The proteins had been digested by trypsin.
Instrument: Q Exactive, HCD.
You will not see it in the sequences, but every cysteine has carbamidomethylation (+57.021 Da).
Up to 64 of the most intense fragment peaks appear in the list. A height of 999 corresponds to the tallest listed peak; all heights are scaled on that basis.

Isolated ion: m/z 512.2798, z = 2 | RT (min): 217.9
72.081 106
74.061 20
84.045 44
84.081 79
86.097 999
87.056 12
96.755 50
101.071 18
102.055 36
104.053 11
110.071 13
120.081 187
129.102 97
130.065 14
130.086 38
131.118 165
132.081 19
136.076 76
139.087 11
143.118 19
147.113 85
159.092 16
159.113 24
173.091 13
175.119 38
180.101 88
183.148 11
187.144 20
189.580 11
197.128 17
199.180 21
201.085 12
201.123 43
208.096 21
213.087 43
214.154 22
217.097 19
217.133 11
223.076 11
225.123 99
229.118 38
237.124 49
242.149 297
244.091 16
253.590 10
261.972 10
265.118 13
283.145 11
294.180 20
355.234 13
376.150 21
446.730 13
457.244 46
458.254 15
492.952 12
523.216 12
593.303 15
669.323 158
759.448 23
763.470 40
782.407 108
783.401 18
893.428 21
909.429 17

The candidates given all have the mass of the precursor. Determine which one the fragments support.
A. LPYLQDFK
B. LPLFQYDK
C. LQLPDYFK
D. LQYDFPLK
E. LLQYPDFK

Option C: LQLPDYFK. Matches among the b and y ions: 2 for A, 1 for B, 7 for C, 3 for D and 4 for E.

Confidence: 99%
Annotated peaks: 147.113 (y1), 294.180 (y2), 457.244 (y3), 669.323 (y5), 782.407 (y6), 242.149 (b2), 355.234 (b3), 129.102 (y1-H2O), 130.086 (y1-NH3), 446.730 (y7-H2O²⁺), 225.123 (b2-NH3), 214.154 (a2), 213.087 (PD internal), 376.150 (PDY internal), 523.216 (PDYF internal), 84.045 (Imm-Q-NH3), 84.081 (Imm-K-NH3), 86.097 (Imm-L/I), 101.071 (Imm-Q), 120.081 (Imm-F), 136.076 (Imm-Y)